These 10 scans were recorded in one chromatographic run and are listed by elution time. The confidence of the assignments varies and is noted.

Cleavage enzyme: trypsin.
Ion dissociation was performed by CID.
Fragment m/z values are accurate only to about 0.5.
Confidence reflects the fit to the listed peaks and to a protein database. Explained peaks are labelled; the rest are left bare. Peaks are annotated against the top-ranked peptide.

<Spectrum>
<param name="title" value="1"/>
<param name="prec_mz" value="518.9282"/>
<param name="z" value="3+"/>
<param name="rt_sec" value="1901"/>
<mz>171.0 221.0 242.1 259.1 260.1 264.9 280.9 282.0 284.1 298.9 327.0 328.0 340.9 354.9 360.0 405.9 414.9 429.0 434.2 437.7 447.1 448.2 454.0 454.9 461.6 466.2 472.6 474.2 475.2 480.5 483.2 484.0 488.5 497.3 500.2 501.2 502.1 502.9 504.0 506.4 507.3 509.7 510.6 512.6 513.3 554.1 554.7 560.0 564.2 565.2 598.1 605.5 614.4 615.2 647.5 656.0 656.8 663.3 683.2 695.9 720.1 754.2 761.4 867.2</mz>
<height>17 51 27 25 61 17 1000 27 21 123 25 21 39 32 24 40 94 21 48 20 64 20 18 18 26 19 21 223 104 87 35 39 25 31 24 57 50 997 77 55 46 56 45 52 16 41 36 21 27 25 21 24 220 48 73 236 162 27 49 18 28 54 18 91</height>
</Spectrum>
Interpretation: none found
Measured neutral mass: 1553.763 Da

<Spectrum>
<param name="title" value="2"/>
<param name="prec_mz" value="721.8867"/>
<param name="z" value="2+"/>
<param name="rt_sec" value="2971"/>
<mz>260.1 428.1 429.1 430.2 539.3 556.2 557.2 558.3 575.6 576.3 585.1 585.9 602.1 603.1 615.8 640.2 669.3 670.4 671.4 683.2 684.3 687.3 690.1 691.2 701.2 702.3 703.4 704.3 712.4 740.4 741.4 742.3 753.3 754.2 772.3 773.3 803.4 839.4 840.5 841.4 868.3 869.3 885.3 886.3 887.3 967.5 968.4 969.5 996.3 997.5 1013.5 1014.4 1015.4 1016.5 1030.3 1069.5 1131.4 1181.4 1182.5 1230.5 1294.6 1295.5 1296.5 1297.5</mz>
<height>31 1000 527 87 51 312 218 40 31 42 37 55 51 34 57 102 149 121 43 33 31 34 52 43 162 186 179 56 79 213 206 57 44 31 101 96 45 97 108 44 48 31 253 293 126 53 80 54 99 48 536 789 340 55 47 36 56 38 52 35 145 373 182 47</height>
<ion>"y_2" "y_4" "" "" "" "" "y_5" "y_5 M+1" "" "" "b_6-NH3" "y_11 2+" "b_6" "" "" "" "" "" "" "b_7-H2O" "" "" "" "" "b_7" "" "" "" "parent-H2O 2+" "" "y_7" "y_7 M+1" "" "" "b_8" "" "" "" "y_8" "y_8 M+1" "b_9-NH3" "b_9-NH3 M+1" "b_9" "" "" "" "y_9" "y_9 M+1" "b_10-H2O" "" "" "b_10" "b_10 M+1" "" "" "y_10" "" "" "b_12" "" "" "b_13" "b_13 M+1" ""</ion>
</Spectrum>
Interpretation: GDVTTQVALQ(deam)PALK isolated at M+1
Estimated confidence: 0.65
Also possible: GDVTTQ(deam)VALQPALK isolated at M+1 (0.20); another sequence or form (0.15)
Measured neutral mass: 1441.759 Da (M+1 peak)

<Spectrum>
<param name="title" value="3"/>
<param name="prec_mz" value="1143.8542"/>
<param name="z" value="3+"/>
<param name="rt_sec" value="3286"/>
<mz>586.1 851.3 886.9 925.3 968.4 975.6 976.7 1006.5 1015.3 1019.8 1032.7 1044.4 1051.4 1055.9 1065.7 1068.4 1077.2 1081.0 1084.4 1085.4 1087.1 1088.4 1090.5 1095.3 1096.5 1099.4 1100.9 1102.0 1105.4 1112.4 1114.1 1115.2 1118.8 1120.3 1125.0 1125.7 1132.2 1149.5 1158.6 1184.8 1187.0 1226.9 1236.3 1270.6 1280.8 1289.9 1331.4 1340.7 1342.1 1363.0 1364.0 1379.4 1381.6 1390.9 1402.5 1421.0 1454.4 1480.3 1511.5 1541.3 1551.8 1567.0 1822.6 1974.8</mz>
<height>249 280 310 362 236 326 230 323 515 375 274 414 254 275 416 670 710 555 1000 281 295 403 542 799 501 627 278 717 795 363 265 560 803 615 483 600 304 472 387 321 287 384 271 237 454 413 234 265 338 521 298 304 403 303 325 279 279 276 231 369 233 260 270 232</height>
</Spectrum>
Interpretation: no peptide assigned
Measured neutral mass: 3428.541 Da

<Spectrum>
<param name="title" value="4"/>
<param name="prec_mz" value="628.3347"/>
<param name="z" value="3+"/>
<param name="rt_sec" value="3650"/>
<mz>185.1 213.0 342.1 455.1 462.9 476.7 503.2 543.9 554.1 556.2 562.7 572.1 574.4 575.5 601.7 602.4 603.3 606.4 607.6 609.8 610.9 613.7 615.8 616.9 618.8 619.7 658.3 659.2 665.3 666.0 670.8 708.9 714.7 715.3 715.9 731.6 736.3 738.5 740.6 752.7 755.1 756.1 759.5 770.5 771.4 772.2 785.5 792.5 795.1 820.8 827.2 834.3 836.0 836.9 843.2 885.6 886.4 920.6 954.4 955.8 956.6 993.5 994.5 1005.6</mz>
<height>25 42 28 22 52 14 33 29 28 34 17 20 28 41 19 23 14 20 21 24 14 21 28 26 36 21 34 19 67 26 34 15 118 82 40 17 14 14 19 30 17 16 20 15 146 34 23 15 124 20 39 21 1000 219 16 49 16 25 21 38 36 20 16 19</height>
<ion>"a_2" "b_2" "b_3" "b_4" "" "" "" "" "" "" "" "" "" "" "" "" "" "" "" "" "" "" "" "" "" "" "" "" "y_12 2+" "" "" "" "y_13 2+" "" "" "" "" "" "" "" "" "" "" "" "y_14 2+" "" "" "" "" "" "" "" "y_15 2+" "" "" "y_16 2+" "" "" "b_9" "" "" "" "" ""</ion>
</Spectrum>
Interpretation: IVEIVDAITTTAQSHQ(deam)R
Estimated confidence: 0.45
Also possible: IVEIVDAITTTAQ(deam)SHQR (0.45)
Same sequence; the site is what is uncertain.
Measured neutral mass: 1881.982 Da

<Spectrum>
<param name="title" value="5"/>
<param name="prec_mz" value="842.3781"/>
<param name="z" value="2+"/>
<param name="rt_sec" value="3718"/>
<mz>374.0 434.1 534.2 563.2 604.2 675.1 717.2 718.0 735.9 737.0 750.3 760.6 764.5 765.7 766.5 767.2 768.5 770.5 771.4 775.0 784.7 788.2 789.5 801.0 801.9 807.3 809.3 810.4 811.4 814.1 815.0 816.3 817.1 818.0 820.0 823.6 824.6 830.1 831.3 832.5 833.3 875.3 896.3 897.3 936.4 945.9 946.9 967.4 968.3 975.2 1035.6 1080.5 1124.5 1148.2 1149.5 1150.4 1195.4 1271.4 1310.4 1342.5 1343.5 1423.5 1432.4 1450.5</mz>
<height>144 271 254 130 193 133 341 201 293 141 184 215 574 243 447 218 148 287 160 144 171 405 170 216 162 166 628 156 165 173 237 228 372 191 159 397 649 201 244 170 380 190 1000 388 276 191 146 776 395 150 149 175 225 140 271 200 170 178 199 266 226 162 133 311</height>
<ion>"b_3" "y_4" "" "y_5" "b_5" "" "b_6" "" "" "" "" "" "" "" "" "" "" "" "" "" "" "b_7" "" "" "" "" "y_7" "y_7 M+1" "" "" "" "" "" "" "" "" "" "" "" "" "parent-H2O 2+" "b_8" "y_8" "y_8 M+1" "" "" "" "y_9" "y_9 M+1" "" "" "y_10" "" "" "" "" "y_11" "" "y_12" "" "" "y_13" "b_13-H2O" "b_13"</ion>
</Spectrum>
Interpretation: MEIN(deam)DLASN(deam)METVSK
Estimated confidence: 0.98
Monoisotopic mass: 1682.7379 Da
Share of listed intensity explained: 39%
Bond coverage: 10 of 14
Measured neutral mass: 1682.742 Da

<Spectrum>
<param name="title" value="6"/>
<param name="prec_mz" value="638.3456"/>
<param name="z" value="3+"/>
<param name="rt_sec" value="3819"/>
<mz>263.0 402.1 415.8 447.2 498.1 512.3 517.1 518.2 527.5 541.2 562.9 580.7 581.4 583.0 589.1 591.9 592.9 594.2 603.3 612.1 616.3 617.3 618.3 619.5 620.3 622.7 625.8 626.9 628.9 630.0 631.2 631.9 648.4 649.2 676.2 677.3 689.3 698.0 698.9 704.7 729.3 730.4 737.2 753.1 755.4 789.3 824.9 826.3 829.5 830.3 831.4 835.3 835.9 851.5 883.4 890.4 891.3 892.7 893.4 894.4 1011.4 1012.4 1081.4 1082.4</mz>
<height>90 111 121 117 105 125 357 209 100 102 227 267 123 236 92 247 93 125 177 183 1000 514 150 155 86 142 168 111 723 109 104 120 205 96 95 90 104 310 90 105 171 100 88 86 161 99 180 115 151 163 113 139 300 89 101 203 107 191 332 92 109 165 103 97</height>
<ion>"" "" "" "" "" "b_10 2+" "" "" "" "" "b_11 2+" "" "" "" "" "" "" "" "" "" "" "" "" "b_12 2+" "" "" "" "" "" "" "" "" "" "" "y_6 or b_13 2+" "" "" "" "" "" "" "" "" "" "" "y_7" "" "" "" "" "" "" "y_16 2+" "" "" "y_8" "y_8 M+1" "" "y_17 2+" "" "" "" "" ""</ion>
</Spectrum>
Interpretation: KN(deam)GGLGHMNITLLSDITK
Estimated confidence: 0.30
Also possible: KNGGLGHMN(deam)ITLLSDITK (0.10); another sequence or form (0.60)
Same sequence; the site is what is uncertain.
Measured neutral mass: 1912.015 Da

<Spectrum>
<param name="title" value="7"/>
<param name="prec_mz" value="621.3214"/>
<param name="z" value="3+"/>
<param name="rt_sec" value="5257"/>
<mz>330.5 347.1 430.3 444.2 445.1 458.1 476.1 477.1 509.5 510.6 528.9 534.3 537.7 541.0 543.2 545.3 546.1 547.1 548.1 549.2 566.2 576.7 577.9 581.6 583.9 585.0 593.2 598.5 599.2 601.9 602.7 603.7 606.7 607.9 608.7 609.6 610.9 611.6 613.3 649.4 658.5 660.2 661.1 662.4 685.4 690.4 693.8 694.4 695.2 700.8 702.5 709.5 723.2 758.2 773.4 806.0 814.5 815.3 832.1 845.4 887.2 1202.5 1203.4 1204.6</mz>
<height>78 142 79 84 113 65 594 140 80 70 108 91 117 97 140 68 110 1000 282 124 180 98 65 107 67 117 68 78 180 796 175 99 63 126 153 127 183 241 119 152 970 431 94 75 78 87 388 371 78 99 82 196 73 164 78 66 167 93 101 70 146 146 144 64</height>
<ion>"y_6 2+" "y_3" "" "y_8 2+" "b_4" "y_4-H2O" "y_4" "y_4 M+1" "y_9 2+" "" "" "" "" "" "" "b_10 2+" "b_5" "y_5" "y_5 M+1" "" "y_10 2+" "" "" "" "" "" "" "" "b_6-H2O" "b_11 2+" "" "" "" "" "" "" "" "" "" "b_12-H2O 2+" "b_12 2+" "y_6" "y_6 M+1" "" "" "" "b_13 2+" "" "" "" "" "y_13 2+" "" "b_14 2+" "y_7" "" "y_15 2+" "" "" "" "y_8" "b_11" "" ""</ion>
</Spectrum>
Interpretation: FSPLTANLMNLLAEN(deam)GR
Estimated confidence: 0.90
Monoisotopic mass: 1860.9404 Da
Share of listed intensity explained: 62%
Bond coverage: 11 of 16
Measured neutral mass: 1860.942 Da

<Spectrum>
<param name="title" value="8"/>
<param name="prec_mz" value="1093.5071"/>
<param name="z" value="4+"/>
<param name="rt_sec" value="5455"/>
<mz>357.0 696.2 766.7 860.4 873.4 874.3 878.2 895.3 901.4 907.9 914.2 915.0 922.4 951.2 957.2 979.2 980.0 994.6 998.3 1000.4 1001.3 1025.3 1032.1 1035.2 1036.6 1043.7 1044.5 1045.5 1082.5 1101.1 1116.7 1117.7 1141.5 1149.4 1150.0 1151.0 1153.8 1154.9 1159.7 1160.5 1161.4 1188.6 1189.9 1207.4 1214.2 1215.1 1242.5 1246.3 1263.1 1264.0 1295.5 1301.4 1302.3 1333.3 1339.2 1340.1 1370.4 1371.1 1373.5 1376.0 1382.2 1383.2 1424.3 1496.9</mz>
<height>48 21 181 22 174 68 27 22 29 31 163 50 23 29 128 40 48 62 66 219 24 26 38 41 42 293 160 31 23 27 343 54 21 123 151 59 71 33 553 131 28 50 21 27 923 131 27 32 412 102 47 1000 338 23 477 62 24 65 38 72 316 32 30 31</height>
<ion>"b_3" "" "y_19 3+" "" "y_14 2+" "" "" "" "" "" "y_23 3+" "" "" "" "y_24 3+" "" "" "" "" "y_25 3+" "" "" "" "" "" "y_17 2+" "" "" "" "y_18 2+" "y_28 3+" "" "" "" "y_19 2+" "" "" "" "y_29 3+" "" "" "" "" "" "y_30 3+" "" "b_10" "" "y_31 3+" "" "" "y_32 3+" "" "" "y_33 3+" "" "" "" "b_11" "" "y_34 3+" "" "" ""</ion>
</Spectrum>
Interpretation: LNEIDFYEAFMEEPMTIPDKPN(deam)SEEEIVSFVEEHRR
Estimated confidence: 0.75
Also possible: another sequence or form (0.25)
Measured neutral mass: 4369.999 Da

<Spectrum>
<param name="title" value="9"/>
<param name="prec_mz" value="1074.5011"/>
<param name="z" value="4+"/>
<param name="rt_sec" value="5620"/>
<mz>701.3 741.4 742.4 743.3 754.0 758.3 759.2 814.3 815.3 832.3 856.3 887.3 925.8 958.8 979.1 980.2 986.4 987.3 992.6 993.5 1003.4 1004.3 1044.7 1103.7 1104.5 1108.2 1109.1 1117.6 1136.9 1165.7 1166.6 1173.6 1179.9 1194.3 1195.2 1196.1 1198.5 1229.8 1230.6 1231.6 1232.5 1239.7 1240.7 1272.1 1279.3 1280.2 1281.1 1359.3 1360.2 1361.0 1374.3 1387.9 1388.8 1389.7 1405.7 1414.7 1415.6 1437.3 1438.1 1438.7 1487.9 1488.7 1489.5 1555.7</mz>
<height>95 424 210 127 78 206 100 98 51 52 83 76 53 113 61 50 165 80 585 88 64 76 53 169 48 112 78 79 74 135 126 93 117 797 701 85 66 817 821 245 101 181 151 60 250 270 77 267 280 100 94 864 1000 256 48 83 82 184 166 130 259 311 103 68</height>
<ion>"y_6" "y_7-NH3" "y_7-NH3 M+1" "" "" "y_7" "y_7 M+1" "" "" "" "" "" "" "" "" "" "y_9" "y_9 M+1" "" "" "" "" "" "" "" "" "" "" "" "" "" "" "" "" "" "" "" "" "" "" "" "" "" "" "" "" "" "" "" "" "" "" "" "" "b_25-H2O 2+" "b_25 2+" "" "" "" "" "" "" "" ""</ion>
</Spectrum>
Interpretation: EMQENDASMQNVVFDYLHATAFQGTPLAQAVEGPSENVR isolated at M+1
Estimated confidence: 0.30
Also possible: EMQEN(deam)DASMQNVVFDYLHATAFQGTPLAQAVEGPSENVR (0.05); EMQ(deam)ENDASMQNVVFDYLHATAFQGTPLAQAVEGPSENVR (0.05); EMQENDASMQ(deam)NVVFDYLHATAFQGTPLAQAVEGPSENVR (0.05); another sequence or form (0.55)
Measured neutral mass: 4293.975 Da (M+1 peak)

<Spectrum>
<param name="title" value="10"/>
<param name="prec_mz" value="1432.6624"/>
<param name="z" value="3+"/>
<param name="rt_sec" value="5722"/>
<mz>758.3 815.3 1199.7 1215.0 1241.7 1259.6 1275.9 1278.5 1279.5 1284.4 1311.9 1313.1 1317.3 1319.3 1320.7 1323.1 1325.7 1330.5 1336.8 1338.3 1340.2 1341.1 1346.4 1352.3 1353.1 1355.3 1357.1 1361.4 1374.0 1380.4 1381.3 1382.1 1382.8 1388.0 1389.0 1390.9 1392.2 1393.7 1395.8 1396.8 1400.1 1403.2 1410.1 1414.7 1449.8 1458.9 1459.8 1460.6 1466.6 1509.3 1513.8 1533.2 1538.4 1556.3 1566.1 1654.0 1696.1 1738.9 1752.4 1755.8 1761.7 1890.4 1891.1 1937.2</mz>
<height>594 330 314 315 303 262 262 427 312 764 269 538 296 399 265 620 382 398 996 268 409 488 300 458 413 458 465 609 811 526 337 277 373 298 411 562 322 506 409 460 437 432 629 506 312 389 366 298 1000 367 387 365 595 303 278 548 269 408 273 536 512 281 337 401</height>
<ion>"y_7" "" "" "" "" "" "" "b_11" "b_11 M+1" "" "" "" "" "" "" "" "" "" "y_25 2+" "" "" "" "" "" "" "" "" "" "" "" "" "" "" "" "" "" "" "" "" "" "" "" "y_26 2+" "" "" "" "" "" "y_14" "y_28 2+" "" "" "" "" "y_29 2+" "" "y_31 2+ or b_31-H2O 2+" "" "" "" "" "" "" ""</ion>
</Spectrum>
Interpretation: EMQENDASMQNVVFDYLHATAFQ(deam)GTPLAQAVEGPSENVR isolated at M+1
Estimated confidence: 0.20
Also possible: EMQEN(deam)DASMQNVVFDYLHATAFQ(deam)GTPLAQAVEGPSENVR (0.10); EMQEN(deam)DASMQNVVFDYLHATAFQGTPLAQAVEGPSENVR isolated at M+1 (0.10); EMQ(deam)ENDASMQNVVFDYLHATAFQ(deam)GTPLAQAVEGPSENVR (0.05); another sequence or form (0.55)
Measured neutral mass: 4294.965 Da (M+1 peak)